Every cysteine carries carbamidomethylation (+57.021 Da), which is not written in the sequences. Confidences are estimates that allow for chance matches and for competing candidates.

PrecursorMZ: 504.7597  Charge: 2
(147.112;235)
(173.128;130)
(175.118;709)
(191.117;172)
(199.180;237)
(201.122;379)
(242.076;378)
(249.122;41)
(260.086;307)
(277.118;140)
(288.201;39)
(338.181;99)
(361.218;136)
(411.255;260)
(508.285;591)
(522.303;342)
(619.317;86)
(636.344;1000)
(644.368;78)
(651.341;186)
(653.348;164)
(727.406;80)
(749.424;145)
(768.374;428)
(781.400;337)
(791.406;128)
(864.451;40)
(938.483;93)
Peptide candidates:
- GSDIQFSVR (prob. 0.99)
Molecular formula: C43H69N13O15
Calculated mass: 1007.5036 Da
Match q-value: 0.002
Precursor neutral mass: 1007.505 Da
Peak identities: 175.118 is y1, 242.076 is b3-H2O, 260.086 is b3, 361.218 is y3, 508.285 is y4, 619.317 is y5-NH3, 636.344 is y5, 749.424 is y6, 864.451 is y7

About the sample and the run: Sample conditions: organism: Homo sapiens; material: dental calculus (archaeological); extract: SP3 protein extraction, trypsin digest. Protease used: trypsin. Acquired on Q Exactive.